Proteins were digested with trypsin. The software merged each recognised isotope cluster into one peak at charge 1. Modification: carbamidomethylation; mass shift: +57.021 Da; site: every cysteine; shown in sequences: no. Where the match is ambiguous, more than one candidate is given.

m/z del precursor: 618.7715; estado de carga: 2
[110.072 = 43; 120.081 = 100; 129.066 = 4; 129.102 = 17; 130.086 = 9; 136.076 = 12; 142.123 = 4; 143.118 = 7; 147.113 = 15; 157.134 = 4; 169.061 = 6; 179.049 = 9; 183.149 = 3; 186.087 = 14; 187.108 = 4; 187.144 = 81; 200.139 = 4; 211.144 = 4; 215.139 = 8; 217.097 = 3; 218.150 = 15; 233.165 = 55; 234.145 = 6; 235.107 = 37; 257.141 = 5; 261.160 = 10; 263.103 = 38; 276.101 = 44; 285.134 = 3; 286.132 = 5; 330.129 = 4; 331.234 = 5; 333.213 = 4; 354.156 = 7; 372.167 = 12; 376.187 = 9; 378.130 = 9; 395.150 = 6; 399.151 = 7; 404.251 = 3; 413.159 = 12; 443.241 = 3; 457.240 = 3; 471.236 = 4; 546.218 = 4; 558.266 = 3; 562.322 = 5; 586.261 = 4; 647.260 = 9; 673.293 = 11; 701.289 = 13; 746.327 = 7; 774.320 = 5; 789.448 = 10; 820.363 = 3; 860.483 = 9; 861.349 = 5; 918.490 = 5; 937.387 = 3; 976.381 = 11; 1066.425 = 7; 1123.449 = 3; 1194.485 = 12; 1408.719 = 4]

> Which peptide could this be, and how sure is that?
* LFDDVSFHPC: confident

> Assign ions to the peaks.
110.072: immonium H
120.081: immonium F
179.049: y1+
187.108: int VS
217.097: int SF-H2O
233.165: a2+
235.107: int SF
257.141: int FH-CO
261.160: b2+
263.103: int FD
276.101: y2+
285.134: int FH
330.129: int DDV
354.156: int SFH-H2O
372.167: int SFH
376.187: b3+
378.130: int FDD
395.150: y3-H2O+
413.159: y3+
471.236: int VSFH
647.260: y5+
746.327: y6+
861.349: y7+
976.381: y8+
1123.449: y9+

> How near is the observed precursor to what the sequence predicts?
The computed m/z is 618.7713; the error is therefore +0.3 ppm.

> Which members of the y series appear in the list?
y1, y2, y3, y5, y6, y7, y8 and y9.

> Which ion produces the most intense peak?
What appears at m/z 120.081 is immonium F, namely the immonium ion of phenylalanine.